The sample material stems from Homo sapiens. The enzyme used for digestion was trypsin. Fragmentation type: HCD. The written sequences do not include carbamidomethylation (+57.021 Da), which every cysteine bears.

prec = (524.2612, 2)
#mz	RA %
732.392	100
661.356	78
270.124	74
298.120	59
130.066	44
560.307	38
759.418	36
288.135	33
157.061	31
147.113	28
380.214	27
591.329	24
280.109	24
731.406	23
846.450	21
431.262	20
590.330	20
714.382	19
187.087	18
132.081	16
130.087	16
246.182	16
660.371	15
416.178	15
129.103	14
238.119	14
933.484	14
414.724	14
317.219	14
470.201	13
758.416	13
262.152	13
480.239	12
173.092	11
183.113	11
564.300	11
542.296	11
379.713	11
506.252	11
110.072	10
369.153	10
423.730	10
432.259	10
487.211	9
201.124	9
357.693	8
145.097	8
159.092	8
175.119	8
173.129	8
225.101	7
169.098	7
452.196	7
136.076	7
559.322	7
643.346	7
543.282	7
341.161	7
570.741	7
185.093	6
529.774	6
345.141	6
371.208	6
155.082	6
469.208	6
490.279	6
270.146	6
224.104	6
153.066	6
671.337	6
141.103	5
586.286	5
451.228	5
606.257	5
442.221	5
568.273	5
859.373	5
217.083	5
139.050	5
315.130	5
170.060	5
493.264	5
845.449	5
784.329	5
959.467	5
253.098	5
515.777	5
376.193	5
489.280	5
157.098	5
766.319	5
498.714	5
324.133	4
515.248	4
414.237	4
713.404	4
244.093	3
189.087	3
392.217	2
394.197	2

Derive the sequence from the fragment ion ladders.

Precursor m/z 524.2612 at 2+ works out to 1046.508 Da neutral mass.

We read the y series from the C-terminus, starting from water plus a proton (19.018):
y1 147.113: +128.095 = K
y2 246.182: +99.069 = V
y3 317.219: +71.037 = A
y4 431.262: +114.043 = N
y5 560.307: +129.045 = a gap consistent with E
y6 661.356: +101.049 = T
y7 732.392: +71.036 = A
Remaining mass between the last y ion and MH+: 315.12 = a gap that may be E + W (this step gives no order)

Putting the steps together: <315.12>AT<129.045>NAVK. This is not a full sequence.

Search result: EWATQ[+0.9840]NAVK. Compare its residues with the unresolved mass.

Gap 315.12 -> EW (315.122)
Gap 129.045 -> Q[+0.9840] (129.043)
Peptide mass: 1046.503 Da (calculated).

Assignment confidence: 98%
Fragment ions: [(129.103, "y1-H2O"), (130.087, "y1-NH3"), (147.113, "y1"), (159.092, "immonium W"), (246.182, "y2"), (288.135, "a2"), (298.120, "b2-H2O"), (315.130, "Q[+0.9840]NA internal"), (317.219, "y3"), (345.141, "TQ[+0.9840]N internal"), (357.693, "y7-H2O^2"), (369.153, "b3-H2O"), (414.237, "y4-NH3"), (416.178, "ATQ[+0.9840]N internal"), (431.262, "y4"), (451.228, "y8-NH3^2"), (470.201, "b4-H2O"), (543.282, "y5-NH3"), (560.307, "y5"), (643.346, "y6-H2O"), (661.356, "y6"), (714.382, "y7-H2O"), (732.392, "y7"), (784.329, "b7-H2O")]